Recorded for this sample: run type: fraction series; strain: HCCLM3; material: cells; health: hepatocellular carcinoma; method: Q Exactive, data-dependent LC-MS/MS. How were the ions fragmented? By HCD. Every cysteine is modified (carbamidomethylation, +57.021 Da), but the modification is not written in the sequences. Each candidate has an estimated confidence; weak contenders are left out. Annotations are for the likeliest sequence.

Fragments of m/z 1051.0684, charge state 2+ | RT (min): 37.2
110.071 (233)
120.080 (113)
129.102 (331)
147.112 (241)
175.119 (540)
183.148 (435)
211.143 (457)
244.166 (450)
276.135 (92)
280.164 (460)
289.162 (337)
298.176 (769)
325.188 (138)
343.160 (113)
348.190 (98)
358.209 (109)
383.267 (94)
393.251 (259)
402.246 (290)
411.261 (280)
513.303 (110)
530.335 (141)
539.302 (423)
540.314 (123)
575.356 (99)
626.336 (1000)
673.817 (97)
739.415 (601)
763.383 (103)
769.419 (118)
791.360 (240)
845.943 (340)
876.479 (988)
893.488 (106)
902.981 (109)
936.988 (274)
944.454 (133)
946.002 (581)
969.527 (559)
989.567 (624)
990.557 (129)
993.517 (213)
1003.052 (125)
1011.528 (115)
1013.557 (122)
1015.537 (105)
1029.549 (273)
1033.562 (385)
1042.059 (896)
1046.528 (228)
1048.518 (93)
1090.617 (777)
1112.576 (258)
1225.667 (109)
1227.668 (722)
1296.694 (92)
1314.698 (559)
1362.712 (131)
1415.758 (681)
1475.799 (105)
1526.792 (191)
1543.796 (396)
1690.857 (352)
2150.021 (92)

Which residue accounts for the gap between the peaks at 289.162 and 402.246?
The match is leucine or isoleucine (L/I): gap 113.084, residue mass 113.084.

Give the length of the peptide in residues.
A total of 18 residues.

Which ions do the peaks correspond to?
m/z 175.119: y1
m/z 289.162: y2
m/z 402.246: y3
m/z 539.302: y4
m/z 626.336: y5
m/z 739.415: y6
m/z 876.479: y7
m/z 989.567: y8
m/z 1090.617: y9
m/z 1227.668: y10
m/z 1314.698: y11
m/z 1415.758: y12
m/z 1543.796: y13
m/z 1690.857: y14
m/z 845.943: y14 2+
m/z 946.002: y16 2+
m/z 211.143: b2
m/z 298.176: b3
m/z 411.261: b4
m/z 1011.528: b9
m/z 1112.576: b10
m/z 1225.667: b11
m/z 1362.712: b12
m/z 1475.799: b13
m/z 1296.694: y11-H2O
m/z 1526.792: y13-NH3
m/z 893.488: y15-H2O 2+
m/z 936.988: y16-H2O 2+
m/z 280.164: b3-H2O
m/z 393.251: b4-H2O
m/z 540.314: b5-H2O
m/z 769.419: b7-H2O
m/z 993.517: b9-H2O
m/z 183.148: a2
m/z 383.267: a4
m/z 1042.059: parent-H2O 2+
m/z 276.135: int(FQ)
m/z 348.190: int(SLF)
m/z 110.071: immonium H
m/z 120.080: immonium F

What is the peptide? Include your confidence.
PLSLFQTSHTLHLSHLNR - 99%

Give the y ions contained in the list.
y1, y2, y3, y4, y5, y6, y7, y8, y9, y10, y11, y12, y13, y14 and y16.